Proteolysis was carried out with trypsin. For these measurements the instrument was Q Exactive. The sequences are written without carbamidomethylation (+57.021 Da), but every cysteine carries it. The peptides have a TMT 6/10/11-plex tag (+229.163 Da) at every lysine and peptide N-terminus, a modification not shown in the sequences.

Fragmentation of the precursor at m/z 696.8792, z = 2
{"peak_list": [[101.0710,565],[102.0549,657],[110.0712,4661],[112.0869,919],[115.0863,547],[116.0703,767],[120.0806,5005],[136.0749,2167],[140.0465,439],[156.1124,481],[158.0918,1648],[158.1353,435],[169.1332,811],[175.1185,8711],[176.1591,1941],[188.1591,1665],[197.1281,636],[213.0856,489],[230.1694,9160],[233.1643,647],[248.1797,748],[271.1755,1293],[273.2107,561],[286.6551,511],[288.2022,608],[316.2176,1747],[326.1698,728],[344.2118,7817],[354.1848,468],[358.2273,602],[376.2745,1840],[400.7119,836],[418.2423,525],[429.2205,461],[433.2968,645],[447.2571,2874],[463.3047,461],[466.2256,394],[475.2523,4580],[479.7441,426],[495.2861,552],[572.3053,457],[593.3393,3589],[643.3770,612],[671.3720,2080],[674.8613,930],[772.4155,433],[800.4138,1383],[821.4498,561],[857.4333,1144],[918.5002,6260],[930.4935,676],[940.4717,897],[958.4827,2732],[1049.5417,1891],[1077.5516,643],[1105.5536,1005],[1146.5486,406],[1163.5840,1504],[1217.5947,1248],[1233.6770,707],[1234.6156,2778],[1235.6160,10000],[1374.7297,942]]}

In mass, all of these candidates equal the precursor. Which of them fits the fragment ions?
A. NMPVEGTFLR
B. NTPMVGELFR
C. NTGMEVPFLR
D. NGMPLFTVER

A

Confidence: high, 99%
Matched peaks:
175.1185,y1
288.2022,y2
593.3393,y5
821.4498,y7
918.5002,y8
1049.5417,y9
344.2118,b1
475.2523,b2
572.3053,b3
671.3720,b4
800.4138,b5
857.4333,b6
958.4827,b7
1105.5536,b8
158.0918,y1-NH3
271.1755,y2-NH3
418.2423,y3-NH3
940.4717,b7-H2O
316.2176,a1
447.2571,a2
643.3770,a4
772.4155,a5
930.4935,a7
1077.5516,a8
169.1332,internal PV-CO
197.1281,internal PV
326.1698,internal PVE
102.0549,immonium E
112.0869,immonium R-NH3
120.0806,immonium F
230.1694,cleaved tag